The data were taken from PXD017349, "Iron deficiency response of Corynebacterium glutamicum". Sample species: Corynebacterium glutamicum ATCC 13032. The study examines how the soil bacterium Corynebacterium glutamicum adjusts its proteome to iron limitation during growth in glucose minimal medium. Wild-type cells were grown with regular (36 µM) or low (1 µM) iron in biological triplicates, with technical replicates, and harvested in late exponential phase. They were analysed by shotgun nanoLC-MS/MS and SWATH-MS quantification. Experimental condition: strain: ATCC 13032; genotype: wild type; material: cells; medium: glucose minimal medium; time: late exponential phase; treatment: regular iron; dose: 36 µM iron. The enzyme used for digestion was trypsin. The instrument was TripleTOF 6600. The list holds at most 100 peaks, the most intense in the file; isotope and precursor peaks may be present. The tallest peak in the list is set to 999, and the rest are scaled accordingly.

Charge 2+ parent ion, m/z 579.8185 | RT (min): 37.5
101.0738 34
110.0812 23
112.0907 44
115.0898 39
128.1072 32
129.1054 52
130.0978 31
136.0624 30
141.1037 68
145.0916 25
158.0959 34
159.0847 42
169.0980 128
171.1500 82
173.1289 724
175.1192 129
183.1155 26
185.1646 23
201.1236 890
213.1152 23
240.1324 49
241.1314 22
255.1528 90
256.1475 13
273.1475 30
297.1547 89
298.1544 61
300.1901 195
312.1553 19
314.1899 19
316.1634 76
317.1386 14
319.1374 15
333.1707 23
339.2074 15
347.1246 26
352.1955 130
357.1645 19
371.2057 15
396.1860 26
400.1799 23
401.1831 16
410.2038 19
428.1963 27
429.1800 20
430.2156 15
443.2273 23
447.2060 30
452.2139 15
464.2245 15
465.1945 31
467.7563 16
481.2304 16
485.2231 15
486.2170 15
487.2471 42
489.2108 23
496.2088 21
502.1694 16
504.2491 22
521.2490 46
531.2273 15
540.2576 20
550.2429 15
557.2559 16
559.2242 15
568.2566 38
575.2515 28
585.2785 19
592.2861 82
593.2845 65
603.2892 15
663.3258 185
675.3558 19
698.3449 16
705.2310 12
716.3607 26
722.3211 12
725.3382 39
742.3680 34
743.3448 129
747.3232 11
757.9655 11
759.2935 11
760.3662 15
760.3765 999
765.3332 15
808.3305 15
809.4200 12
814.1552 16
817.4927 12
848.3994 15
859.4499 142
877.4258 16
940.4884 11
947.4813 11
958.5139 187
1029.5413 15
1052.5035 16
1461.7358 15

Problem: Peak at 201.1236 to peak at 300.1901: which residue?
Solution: Gap: 99.0665 | Match: valine (V) | Residue mass: 99.0684

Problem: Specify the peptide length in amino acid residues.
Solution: Residue count: 12.

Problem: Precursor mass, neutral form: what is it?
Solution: Result 1157.622 Da; calc: (m/z − 1.00728) × 2.

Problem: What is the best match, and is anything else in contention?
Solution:
* TVVVPAAGMGTR (confidence 0.99)

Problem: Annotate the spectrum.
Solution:
175.12: y1
464.22: y4
521.25: y5
592.29: y6
663.33: y7
760.38: y8
859.45: y9
958.51: y10
201.12: b2
300.19: b3
316.16: y3-NH3
447.21: y4-NH3
742.37: y8-H2O
743.34: y8-NH3
183.12: b2-H2O
173.13: a2
141.10: int(PA-CO)
169.10: int(PA)
240.13: int(PAA)
297.15: int(PAAG)
428.20: int(PAAGM)
593.28: y6 isotope

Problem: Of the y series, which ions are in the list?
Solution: y1, y4, y5, y6, y7, y8, y9 and y10.

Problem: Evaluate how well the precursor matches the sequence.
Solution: The calculated m/z equals 579.8186; accordingly, the error equals -0.2 ppm.

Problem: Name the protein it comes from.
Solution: UTP--glucose-1-phosphate uridylyltransferase (Cgl0367, Q8NTE0), residues 14 to 25.

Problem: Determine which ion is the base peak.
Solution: m/z: 760.3765 | Ion: y8 | Description: the last 8 residues (PAAGMGTR), charge 1+